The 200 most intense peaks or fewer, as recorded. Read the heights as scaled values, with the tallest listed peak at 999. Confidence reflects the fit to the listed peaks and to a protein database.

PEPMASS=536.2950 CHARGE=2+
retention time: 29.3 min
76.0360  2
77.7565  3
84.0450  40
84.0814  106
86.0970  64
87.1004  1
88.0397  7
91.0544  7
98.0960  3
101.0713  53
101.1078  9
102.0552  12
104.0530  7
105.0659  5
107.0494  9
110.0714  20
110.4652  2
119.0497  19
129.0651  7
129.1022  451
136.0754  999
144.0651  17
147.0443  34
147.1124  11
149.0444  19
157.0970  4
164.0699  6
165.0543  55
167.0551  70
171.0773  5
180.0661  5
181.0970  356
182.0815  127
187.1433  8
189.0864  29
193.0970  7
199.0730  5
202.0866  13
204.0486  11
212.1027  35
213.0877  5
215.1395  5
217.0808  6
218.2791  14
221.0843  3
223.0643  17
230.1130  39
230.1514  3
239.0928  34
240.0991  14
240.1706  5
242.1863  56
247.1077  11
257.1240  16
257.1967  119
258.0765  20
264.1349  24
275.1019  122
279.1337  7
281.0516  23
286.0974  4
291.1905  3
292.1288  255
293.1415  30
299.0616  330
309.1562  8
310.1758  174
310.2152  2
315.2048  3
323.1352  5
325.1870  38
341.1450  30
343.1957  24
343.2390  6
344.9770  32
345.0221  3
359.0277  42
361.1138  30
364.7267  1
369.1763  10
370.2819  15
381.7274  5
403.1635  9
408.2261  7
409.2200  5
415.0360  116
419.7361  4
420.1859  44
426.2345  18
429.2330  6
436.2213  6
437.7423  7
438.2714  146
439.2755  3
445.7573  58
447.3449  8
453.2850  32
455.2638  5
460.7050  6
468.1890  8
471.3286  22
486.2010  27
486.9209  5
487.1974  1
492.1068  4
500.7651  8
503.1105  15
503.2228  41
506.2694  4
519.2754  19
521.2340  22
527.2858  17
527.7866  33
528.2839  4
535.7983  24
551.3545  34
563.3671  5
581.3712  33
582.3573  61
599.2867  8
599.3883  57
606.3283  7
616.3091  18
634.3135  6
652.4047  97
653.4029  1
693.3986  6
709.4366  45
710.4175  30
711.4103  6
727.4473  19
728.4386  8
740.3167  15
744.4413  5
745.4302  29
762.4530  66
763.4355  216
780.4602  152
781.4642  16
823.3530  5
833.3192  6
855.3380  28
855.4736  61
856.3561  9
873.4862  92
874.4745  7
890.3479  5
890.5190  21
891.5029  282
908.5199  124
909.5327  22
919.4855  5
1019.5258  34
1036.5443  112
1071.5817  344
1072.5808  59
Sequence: YQQTIKKY
Confidence in the match: almost certain, 99%
Runners-up: -
Modified residues: none | Molecular formula: C50H78N12O14 | Stretches of unproven order: none
Assigned peaks: 182.08 [y1] | 310.18 [y2] | 438.27 [y3] | 551.35 [y4] | 652.40 [y5] | 780.46 [y6] | 908.52 [y7] | 292.13 [b2] | 420.19 [b3] | 521.23 [b4] | 634.31 [b5] | 445.76 [b7++] | 164.07 [y1-H2O] | 762.45 [y6-H2O] | 763.44 [y6-NH3] | 381.73 [y6-H2O++] | 275.10 [b2-NH3] | 403.16 [b3-NH3] | 503.22 [b4-H2O] | 616.31 [b5-H2O] | 873.49 [b7-NH3] | 264.13 [a2] | 606.33 [a5] | 527.29 [precursor-H2O++] | 527.79 [precursor-NH3++] | 1071.58 [precursor] | 187.14 [TI-CO internal] | 212.10 [QT-H2O internal] | 215.14 [TI internal] | 230.11 [QT internal] | 242.19 [IK internal] | 257.12 [QQ internal] | 257.20 [KK internal] | 325.19 [QTI-H2O internal] | 343.20 [QTI internal] | 370.28 [IKK internal] | 471.33 [TIKK internal] | 84.05 [imm. Q-NH3] | 84.08 [imm. K-NH3] | 86.10 [imm. L/I] | 101.07 [imm. Q] | 101.11 [imm. K] | 136.08 [imm. Y] | 87.10 [imm. L/I 13C] | 439.28 [y3 13C] | 528.28 [precursor-NH3++ 13C] | 653.40 [y5 13C] | 781.46 [y6 13C] | 1072.58 [precursor 13C]

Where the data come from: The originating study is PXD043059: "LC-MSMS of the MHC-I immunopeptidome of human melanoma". Material from Homo sapiens was analysed. Sample conditions: extract: MHC class I immunoprecipitated peptides. No enzymatic digestion preceded the measurement of these peptides. Mass spectrometer: orbitrap.